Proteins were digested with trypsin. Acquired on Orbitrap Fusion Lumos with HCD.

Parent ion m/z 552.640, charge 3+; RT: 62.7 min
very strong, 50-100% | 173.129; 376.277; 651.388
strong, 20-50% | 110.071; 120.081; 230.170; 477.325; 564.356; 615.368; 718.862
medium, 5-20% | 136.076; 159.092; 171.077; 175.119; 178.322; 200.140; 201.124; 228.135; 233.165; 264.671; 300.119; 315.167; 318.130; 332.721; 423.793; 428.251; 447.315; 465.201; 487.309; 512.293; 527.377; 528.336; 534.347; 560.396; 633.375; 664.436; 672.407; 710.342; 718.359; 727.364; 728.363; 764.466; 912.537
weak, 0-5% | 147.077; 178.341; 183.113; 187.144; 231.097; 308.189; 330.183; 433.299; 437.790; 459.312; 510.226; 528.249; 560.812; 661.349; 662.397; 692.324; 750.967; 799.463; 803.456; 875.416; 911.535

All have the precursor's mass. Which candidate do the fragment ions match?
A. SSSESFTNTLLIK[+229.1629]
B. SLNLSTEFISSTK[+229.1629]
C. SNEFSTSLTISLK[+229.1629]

Best fit: B

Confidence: 0.99
Assignments: 651.388: y4, 376.277: y1, 173.129: a2, 120.081: imm F, 477.325: y2, 564.356: y3, 230.170: cleaved tag, 315.167: b3, 201.124: b2, 764.466: y5, 200.140: int LN-CO, 228.135: int LN, 633.375: y4-H2O, 428.251: b4, 300.119: int STE-H2O, 727.364: b7-H2O, 318.130: int STE, 465.201: int STEF, 459.312: y2-H2O, 183.113: b2-H2O, 875.416: b8-NH3, 231.097: int TE, 911.535: y6